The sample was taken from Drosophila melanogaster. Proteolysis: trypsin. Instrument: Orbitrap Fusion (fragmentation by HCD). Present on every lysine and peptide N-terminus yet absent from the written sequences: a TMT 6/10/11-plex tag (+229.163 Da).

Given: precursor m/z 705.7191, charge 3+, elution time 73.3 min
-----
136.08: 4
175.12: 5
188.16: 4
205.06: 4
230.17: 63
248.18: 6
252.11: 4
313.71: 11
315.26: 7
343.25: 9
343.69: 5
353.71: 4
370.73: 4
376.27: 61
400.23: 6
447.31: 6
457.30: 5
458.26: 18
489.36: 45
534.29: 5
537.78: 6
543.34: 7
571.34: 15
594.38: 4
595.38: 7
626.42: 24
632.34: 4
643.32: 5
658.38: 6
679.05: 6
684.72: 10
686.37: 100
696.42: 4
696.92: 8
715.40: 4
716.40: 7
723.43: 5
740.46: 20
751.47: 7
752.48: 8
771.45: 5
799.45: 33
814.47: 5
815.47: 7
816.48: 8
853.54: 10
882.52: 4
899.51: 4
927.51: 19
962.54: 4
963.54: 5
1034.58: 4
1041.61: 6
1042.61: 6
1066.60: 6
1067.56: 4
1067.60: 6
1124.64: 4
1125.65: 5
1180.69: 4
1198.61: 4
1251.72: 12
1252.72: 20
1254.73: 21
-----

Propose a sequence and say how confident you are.
GGNIDIQM[Oxidation]GMLNHLK - high

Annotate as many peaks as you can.
686.37: b5 | 230.17: cleaved tag | 376.27: y1 | 489.36: y2 | 799.45: b6 | 626.42: y3 | 740.46: y4 | 927.51: b7 | 458.26: b3 | 571.34: b4 | 313.71: y3++ | 853.54: y5 | 543.34: a4 | 1042.61: y7 isotope | 1041.61: y7 | 723.43: y4-NH3 | 771.45: a6 | 1125.65: y8-CH4SO isotope | 715.40: y10++ | 1124.64: y8-CH4SO | 205.06: int. M[Oxidation]G | 370.73: y4++ | 252.11: int. NH | 1198.61: b10-CH4SO | 1067.56: b9-CH4SO | 899.51: a7

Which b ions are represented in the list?
b3, b4, b5, b6 and b7.